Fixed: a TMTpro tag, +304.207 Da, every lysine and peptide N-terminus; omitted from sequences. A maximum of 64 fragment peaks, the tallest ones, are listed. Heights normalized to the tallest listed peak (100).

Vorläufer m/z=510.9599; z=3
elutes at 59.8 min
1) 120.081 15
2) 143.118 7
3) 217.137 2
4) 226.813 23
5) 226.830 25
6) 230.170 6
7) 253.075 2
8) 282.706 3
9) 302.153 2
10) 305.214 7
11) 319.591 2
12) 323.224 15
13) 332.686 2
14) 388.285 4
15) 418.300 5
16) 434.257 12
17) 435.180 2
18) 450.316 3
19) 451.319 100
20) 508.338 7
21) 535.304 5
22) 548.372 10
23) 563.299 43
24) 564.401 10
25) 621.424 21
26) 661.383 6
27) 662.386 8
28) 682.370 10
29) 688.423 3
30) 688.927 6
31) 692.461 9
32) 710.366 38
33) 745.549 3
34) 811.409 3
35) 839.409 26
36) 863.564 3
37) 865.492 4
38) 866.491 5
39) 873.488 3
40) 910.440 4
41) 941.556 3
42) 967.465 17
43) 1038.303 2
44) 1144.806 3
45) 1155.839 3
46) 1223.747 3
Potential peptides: {"EEFEAGIK": "very strong"}
Mods: only the fixed ones; Theoretical neutral mass: 1529.8587 Da; Share of listed intensity explained: 65%; Backbone bonds with an ion: 7 of 7; Order taken from the database: none
Fragment annotation:
imm F: 120.081
y2++: 282.706
tag ion: 305.214
b1: 434.257
y1: 451.319
a2: 535.304
b2: 563.299
y2: 564.401
y3: 621.424
a3: 682.370
y4: 692.461
b3: 710.366
a4: 811.409
b4: 839.409
b5: 910.440
b6: 967.465

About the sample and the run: The digestion used trypsin. The instrument in this experiment was Orbitrap Fusion Lumos.